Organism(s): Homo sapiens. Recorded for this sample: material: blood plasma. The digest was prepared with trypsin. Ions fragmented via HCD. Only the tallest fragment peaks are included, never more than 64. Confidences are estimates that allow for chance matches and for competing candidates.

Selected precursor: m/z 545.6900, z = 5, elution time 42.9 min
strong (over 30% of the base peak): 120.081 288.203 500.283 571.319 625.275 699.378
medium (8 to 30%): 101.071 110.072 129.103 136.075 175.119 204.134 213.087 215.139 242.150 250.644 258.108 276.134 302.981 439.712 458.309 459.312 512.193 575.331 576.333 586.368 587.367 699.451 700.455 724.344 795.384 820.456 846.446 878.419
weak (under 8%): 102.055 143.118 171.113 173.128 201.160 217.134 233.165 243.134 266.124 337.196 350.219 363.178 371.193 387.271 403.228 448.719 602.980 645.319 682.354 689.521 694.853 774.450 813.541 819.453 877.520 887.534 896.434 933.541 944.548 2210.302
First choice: HQMDLVATLSQLGLQELFQAPDLR isolated at M+1 (90%)
Modifications: none; From protein: Alpha-2-antiplasmin (SERPINF2, P08697); Precursor neutral mass: 2723.414 Da (M+1 peak); Order not fixed by the main ion series: H1-Q2, M3-D4, L9-L17
What each peak is:
| m/z | ion |
|---|---|
| 175.119 | y1 |
| 288.203 | y2 |
| 403.228 | y3 |
| 500.283 | y4 |
| 250.644 | y4^2+ |
| 571.319 | y5 |
| 699.378 | y6 |
| 846.446 | y7 |
| 266.124 | b2 |
| 512.193 | b4 |
| 625.275 | b5 |
| 724.344 | b6 |
| 795.384 | b7 |
| 896.434 | b8 |
| 448.719 | b8^2+ |
| 682.354 | y6-17 |
| 878.419 | b8-18 |
| 439.712 | b8-18^2+ |
| 143.118 | internal VA-28 |
| 171.113 | internal VA |
| 213.087 | internal PD |
| 215.139 | internal TL |
| 242.150 | internal QL |
| 243.134 | internal EL |
| 258.108 | internal QE |
| 276.134 | internal FQ |
| 371.193 | internal LQE |
| 101.071 | immonium Q |
| 102.055 | immonium E |
| 110.072 | immonium H |
| 120.081 | immonium F |